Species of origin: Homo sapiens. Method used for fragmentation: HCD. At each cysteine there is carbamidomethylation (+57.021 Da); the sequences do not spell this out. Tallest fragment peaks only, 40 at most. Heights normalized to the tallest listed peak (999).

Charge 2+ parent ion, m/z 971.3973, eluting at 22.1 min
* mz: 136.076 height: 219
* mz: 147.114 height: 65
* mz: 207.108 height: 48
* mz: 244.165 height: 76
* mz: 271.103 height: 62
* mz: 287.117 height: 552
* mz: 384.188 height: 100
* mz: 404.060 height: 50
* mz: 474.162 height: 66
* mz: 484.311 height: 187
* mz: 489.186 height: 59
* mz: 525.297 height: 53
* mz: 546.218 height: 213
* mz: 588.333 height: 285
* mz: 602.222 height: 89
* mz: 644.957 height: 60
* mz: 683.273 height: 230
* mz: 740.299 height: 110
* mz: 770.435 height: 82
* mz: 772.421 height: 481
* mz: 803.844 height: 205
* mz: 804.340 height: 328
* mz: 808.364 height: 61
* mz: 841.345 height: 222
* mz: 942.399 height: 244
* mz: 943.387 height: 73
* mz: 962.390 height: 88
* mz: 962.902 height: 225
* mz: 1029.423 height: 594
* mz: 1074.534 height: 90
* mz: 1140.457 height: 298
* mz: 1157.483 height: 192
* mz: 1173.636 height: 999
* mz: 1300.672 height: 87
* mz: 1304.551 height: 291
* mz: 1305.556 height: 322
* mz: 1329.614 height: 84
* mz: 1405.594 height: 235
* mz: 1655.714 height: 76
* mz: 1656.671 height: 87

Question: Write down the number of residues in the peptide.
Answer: Residues: 18.

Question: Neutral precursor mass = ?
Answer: 1940.780 Da; that is (m/z − 1.00728) times 2.

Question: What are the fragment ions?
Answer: 287.117 (y2 +HM), 546.218 (y4 +CV), 683.273 (y5 +H), 740.299 (y6 +G), 841.345 (y7 +T), 942.399 (y8 +T), 1029.423 (y9 +S), 1157.483 (y10 +Q), 1304.551 (y11 +F), 1405.594 (y12 +T), 803.844 (y15^2 +GGS), 1140.457 (y10-NH3), 962.390 (prec-H2O^2), 136.076 (immonium Y), 804.340 (y15^2 M+1), 1305.556 (y11 M+1)

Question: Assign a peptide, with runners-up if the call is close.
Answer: YGDGGSTFQSTTGHCVHM
ID confidence: high, 99%
Other contenders: none in contention